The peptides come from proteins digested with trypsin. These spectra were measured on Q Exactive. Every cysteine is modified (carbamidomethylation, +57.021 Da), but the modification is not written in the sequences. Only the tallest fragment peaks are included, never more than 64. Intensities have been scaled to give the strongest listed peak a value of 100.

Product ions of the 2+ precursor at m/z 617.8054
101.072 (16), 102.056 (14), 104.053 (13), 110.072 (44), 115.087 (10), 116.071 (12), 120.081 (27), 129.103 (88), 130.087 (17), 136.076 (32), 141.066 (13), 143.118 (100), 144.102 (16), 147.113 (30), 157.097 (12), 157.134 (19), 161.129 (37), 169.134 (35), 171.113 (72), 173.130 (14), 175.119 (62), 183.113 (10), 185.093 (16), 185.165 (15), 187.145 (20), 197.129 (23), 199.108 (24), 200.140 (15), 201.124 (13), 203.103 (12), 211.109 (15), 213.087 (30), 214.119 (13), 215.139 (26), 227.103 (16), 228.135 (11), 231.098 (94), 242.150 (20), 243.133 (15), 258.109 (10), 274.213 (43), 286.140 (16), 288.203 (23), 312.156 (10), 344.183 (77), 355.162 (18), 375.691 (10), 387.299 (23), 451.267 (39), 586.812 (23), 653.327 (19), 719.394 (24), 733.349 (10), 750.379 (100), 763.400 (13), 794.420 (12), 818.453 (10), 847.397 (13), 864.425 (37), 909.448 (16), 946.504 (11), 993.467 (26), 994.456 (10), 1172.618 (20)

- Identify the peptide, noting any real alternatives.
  {"AGIENPSDYIR": "99%"}

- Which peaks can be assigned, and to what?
  175.119 -> y1 | 288.203 -> y2 | 451.267 -> y3 | 653.327 -> y5 | 750.379 -> y6 | 375.691 -> y6 2+ | 864.425 -> y7 | 993.467 -> y8 | 242.150 -> b3 | 733.349 -> y6-NH3 | 847.397 -> y7-NH3 | 101.072 -> a2 | 102.056 -> immonium E | 136.076 -> immonium Y